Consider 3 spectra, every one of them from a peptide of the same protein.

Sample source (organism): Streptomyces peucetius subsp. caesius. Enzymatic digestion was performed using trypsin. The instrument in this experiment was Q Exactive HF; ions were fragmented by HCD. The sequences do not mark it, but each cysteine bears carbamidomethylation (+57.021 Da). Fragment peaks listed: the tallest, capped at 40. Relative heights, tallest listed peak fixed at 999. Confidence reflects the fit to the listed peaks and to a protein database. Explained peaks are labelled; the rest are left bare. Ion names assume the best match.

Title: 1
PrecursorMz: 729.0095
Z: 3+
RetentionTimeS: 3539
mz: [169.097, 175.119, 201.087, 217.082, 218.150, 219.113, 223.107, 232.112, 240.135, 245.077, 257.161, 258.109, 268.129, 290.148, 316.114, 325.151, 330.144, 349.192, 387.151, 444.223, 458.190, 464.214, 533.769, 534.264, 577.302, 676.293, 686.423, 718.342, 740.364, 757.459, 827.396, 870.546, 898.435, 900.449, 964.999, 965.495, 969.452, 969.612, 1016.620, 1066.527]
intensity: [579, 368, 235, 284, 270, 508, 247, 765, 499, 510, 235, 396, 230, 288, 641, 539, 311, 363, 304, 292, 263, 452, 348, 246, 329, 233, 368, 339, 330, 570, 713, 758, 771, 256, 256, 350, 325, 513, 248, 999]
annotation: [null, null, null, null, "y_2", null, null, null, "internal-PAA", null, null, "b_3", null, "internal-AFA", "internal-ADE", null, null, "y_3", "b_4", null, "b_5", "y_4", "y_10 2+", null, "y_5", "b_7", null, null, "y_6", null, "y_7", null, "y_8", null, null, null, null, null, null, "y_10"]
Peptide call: AADEAFALGGDTPAASYLDMAK - almost certain
Likely interfering peptide: FGGQVVLAGEILVR [z=2] - y_1 175.119, y_6 686.423, y_7 757.459, y_8 870.546, y_9 969.612

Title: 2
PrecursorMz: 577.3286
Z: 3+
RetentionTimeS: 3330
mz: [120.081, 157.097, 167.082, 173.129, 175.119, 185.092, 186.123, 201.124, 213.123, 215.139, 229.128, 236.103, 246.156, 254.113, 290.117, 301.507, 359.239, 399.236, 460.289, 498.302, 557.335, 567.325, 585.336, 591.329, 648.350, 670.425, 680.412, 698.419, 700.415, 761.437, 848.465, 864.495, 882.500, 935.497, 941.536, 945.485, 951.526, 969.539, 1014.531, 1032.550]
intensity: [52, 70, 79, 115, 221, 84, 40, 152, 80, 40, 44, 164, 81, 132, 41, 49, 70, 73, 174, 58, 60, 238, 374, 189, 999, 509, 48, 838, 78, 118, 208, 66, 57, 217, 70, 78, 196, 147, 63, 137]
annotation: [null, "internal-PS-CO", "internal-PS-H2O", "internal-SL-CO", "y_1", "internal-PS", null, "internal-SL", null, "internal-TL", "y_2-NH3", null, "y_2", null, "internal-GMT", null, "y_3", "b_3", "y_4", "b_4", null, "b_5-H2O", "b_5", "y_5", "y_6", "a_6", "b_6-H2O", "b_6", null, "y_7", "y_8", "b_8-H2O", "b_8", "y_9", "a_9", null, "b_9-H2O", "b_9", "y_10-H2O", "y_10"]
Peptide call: RLEVSLPSSLGMTLAR - almost certain

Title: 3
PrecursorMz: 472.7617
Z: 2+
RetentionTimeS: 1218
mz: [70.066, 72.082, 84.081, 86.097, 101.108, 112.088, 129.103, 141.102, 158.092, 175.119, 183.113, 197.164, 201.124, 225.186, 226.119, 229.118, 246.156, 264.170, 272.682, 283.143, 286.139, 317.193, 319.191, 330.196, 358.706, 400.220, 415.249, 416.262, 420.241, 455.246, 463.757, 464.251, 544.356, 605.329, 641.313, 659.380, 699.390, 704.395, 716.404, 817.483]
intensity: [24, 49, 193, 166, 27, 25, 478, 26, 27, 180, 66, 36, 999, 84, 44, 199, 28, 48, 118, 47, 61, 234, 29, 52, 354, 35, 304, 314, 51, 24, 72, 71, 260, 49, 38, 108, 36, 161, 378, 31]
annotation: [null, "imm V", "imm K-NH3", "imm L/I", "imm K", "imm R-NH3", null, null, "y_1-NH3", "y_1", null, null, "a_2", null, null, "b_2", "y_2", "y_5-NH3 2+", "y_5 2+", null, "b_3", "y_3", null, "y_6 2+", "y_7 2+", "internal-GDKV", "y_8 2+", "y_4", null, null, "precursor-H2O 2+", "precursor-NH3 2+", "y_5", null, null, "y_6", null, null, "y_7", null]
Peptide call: DLGDKVAAR - almost certain

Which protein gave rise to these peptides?
biotin carboxylase (OGH68_23045, A0ABY6IAS3).

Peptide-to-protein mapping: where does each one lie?
AADEAFALGGDTPAASYLDMAK (43-64), DLGDKVAAR (111-119), RLEVSLPSSLGMTLAR (475-490).

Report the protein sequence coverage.
8% of the protein: 47 of 583 residues.